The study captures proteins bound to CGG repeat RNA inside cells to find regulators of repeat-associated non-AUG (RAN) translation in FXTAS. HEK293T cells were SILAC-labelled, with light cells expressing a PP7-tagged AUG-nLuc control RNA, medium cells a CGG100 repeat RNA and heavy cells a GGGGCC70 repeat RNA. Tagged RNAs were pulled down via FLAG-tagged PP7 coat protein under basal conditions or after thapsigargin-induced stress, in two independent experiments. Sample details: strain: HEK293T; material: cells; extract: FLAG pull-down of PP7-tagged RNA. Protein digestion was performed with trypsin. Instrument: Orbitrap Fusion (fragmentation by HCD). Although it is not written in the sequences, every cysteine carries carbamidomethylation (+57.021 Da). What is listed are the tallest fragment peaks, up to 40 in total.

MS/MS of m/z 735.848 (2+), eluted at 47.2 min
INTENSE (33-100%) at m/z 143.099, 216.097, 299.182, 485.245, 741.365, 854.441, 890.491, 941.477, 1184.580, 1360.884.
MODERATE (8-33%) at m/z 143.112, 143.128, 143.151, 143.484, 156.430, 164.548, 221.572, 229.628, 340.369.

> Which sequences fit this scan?
TGGADQSLQQGEGSK[Label:13C(6)15N(2)] - 0.99

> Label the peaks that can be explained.
y9 at 941.477, y8 at 854.441, b3 at 216.097, y7 at 741.365, y5 at 485.245, y11 at 1184.580, y3 at 299.182

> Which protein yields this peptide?
Signal recognition particle 19 kDa protein (SRP19, P09132), residues 122 to 136.

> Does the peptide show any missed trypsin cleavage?
None were missed.